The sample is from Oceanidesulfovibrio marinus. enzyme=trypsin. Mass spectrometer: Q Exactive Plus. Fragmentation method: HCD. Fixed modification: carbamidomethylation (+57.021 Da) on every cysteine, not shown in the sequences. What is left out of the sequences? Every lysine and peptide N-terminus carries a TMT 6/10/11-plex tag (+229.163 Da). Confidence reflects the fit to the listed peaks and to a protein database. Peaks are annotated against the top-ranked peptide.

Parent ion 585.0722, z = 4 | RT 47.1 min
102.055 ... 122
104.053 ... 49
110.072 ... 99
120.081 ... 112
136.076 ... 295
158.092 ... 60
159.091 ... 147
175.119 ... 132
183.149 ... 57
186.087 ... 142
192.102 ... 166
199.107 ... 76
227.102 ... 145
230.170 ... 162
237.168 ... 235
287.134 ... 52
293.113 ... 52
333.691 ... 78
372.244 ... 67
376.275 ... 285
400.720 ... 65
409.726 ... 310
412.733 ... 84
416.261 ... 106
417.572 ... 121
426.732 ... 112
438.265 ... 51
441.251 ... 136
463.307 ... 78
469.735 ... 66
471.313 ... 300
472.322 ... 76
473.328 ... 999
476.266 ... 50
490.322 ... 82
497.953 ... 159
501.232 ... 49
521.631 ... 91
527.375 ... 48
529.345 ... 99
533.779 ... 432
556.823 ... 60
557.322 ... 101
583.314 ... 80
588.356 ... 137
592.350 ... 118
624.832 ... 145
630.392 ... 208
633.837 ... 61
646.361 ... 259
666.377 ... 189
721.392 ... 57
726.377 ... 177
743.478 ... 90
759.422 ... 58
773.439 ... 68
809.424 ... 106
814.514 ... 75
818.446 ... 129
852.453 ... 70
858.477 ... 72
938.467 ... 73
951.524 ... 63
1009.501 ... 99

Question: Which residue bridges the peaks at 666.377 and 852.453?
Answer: The gap comes to 186.076. The residue that fits is tryptophan (W), residue mass 186.079.

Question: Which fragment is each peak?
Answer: imm H 110.072; internal NA-CO 158.092; imm W 159.091; internal NA 186.087; cleaved tag 230.170; y2++ 237.168; internal TNA 287.134; b4++ 333.691; y1 376.275; b5++ 426.732; b2 438.265; y2 473.328; b6++ 476.266; b7++ 533.779; b8++ 583.314; y3 588.356; b9-H2O++ 624.832; b9++ 633.837; b4 666.377; b11++ 726.377; y5 773.439; b5 852.453; b6 951.524

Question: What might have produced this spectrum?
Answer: {"HALDWVDVTNALNADPK": "firm"}

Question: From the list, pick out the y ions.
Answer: y1, y2, y3 and y5.

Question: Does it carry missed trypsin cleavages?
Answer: It has none.

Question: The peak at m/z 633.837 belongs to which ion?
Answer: The annotation at m/z 633.837 is b9++, which stands for the first 9 residues (HALDWVDVT), charge 2+.

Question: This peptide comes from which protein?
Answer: Periplasmic [NiFe] hydrogenase large subunit (DQK91_07035, A0A6P1ZIP9), residues 119 to 135.